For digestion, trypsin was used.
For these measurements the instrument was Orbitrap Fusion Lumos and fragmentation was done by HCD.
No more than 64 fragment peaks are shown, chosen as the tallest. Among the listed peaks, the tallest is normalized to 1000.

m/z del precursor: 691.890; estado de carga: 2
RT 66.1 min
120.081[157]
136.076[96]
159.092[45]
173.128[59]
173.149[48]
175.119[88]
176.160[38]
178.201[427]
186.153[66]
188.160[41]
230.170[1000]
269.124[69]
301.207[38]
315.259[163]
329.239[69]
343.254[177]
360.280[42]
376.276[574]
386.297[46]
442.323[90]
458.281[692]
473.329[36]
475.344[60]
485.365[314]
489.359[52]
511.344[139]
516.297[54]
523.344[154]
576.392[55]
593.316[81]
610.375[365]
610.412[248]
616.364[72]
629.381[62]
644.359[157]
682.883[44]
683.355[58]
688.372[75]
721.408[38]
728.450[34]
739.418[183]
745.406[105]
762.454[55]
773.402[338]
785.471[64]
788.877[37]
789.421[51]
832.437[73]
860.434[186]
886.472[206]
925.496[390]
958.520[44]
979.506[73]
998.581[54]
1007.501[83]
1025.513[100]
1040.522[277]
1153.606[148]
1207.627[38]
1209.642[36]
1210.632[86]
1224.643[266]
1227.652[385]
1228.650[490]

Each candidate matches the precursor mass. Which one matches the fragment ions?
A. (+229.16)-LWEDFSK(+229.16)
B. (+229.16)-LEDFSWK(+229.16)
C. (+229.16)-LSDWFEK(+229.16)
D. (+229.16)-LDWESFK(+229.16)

Answer D: (+229.16)-LDWESFK(+229.16). Looking at matched b and y ions, we get 6 for A, 4 for B, 4 for C and 12 for D.

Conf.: very high, 99%
Fragment ions: F immonium 120.081; W immonium 159.092; whole tag 230.170; a1 315.259; b1 343.254; y1 376.276; b2 458.281; y2 523.344; y3 610.375; a3 616.364; b3 644.359; precursor-H2O++ 682.883; y4-H2O 721.408; y4 739.418; a4 745.406; b4 773.402; a5 832.437; b5 860.434; y5 925.496; a6 979.506; b6 1007.501; y6 1040.522